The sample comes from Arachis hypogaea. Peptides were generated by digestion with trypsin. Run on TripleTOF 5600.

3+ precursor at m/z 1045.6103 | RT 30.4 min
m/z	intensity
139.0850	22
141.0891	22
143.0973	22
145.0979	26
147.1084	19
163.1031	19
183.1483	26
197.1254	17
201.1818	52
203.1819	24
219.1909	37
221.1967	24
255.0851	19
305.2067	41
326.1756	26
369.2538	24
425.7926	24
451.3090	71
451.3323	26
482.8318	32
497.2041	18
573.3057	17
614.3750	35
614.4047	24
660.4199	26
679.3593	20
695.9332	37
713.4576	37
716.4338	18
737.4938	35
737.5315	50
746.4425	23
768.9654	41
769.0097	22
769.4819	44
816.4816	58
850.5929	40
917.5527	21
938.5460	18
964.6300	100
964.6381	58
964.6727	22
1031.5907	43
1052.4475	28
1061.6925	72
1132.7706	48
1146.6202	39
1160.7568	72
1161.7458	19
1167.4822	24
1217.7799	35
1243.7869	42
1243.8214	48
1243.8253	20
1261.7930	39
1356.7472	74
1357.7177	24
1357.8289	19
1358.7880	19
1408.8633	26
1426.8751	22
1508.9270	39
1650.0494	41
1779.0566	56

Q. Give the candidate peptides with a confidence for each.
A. [iTRAQ8plex]-K[iTRAQ8plex]INPVTFQLEPIDNTTTYK[iTRAQ8plex]
Conf.: firm
Lower-ranked matches: none

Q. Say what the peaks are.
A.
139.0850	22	n/a
141.0891	22	n/a
143.0973	22	n/a
145.0979	26	n/a
147.1084	19	n/a
163.1031	19	n/a
183.1483	26	n/a
197.1254	17	n/a
201.1818	52	n/a
203.1819	24	n/a
219.1909	37	n/a
221.1967	24	n/a
255.0851	19	n/a
305.2067	41	n/a
326.1756	26	n/a
369.2538	24	b1^2+
425.7926	24	n/a
451.3090	71	n/a
451.3323	26	n/a
482.8318	32	b3^2+
497.2041	18	n/a
573.3057	17	n/a
614.3750	35	y2
614.4047	24	n/a
660.4199	26	n/a
679.3593	20	n/a
695.9332	37	b7-H2O^2+
713.4576	37	n/a
716.4338	18	n/a
737.4938	35	n/a
737.5315	50	n/a
746.4425	23	n/a
768.9654	41	b8^2+
769.0097	22	n/a
769.4819	44	n/a
816.4816	58	y4
850.5929	40	b2
917.5527	21	n/a
938.5460	18	b11^2+
964.6300	100	n/a
964.6381	58	b3
964.6727	22	n/a
1031.5907	43	n/a
1052.4475	28	n/a
1061.6925	72	b4
1132.7706	48	n/a
1146.6202	39	n/a
1160.7568	72	b5
1161.7458	19	n/a
1167.4822	24	n/a
1217.7799	35	n/a
1243.7869	42	b6-H2O
1243.8214	48	n/a
1243.8253	20	n/a
1261.7930	39	b6
1356.7472	74	y9
1357.7177	24	n/a
1357.8289	19	n/a
1358.7880	19	n/a
1408.8633	26	b7
1426.8751	22	n/a
1508.9270	39	n/a
1650.0494	41	b9
1779.0566	56	b10

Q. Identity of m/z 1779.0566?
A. mz=1779.0566; ion=b10; description=the first 10 residues (KINPVTFQLE), charge 1+